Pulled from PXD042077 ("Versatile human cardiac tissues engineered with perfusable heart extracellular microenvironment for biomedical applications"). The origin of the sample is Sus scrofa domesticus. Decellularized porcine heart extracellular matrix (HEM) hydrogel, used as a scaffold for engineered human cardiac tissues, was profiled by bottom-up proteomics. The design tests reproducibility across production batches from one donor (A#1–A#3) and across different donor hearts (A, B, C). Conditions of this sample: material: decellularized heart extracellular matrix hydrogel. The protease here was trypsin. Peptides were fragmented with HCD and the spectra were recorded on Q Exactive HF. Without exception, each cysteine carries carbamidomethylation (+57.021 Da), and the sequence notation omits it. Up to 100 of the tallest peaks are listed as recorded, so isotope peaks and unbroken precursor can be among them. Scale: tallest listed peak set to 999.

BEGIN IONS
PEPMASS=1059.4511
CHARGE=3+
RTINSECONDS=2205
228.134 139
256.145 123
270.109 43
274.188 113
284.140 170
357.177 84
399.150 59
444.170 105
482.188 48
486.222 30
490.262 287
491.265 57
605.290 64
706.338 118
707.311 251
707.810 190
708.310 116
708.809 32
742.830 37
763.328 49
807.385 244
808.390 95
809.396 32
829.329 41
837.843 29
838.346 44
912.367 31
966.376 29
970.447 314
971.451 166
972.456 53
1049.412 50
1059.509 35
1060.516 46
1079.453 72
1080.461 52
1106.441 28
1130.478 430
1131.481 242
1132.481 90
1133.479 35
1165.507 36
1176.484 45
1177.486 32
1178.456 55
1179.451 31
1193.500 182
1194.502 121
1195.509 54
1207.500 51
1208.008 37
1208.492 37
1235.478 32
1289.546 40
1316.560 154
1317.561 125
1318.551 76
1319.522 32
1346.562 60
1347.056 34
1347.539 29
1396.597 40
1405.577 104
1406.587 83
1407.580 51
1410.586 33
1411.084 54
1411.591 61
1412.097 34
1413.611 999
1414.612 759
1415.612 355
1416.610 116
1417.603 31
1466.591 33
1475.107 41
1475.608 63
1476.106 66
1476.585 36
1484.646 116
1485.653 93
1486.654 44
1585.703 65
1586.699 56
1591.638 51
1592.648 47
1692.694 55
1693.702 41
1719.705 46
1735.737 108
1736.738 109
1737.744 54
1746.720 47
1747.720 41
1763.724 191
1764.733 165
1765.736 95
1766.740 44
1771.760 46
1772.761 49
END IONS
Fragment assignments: {"274.188": "y2", "490.262": "y4", "605.290": "y5", "706.338": "y6", "807.385": "y7", "970.447": "y8", "1130.478": "y9", "1316.560": "y10", "1413.611": "y11", "707.311": "y11++", "1484.646": "y12", "742.830": "y12++", "1585.703": "y13", "1771.760": "y15", "1207.500": "y20++", "1410.586": "y23++", "1475.107": "y24++", "228.134": "b2", "357.177": "b3", "486.222": "b4", "763.328": "b6", "1079.453": "b8", "1193.500": "b9", "1405.577": "b11", "1591.638": "b13", "1692.694": "b14", "1763.724": "b15", "1396.597": "y11-NH3", "1466.591": "y24-NH3++", "1176.484": "b9-NH3", "837.843": "b14-H2O++", "1746.720": "b15-NH3", "1165.507": "a9", "1735.737": "a15", "256.145": "int PW-CO", "270.109": "int PDG", "284.140": "int PW", "399.150": "int PDGE", "444.170": "int PWC", "491.265": "y4 isotope", "707.810": "y11++ isotope", "708.310": "y11++ 2nd isotope", "708.809": "y11++ 3rd isotope", "808.390": "y7 isotope", "809.396": "y7 2nd isotope", "838.346": "b14-H2O++ isotope", "971.451": "y8 isotope", "972.456": "y8 2nd isotope", "1080.461": "b8 isotope", "1131.481": "y9 isotope", "1132.481": "y9 2nd isotope", "1133.479": "y9 3rd isotope", "1177.486": "b9-NH3 isotope", "1194.502": "b9 isotope", "1195.509": "b9 2nd isotope", "1208.008": "y20++ isotope", "1317.561": "y10 isotope", "1406.587": "b11 isotope", "1407.580": "b11 2nd isotope", "1411.084": "y23++ isotope", "1411.591": "y23++ 2nd isotope", "1412.097": "y23++ 3rd isotope", "1414.612": "y11 isotope", "1415.612": "y11 2nd isotope", "1416.610": "y11 3rd isotope", "1475.608": "y24++ isotope", "1476.106": "y24++ 2nd isotope", "1485.653": "y12 isotope", "1486.654": "y12 2nd isotope", "1586.699": "y13 isotope", "1592.648": "b13 isotope", "1693.702": "b14 isotope", "1736.738": "a15 isotope", "1737.744": "a15 2nd isotope", "1747.720": "b15-NH3 isotope", "1764.733": "b15 isotope", "1765.736": "b15 2nd isotope", "1766.740": "b15 3rd isotope", "1772.761": "y15 isotope"}
Top candidate: NLEENYCRNPDGETAPWCYTTDSEVR
ID confidence: 99%
Competing matches: none in contention
Modified residues: only the fixed ones
Elemental formula: C132H194N38O50S2
Theoretical neutral mass: 3175.3247 Da
Backbone bonds with an ion: 18 of 25
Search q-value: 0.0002
Order not shown by the fragments: N1-L2, N5-Y6, C7-R8, P10-D11, G12-E13, S23-E24, V25-R26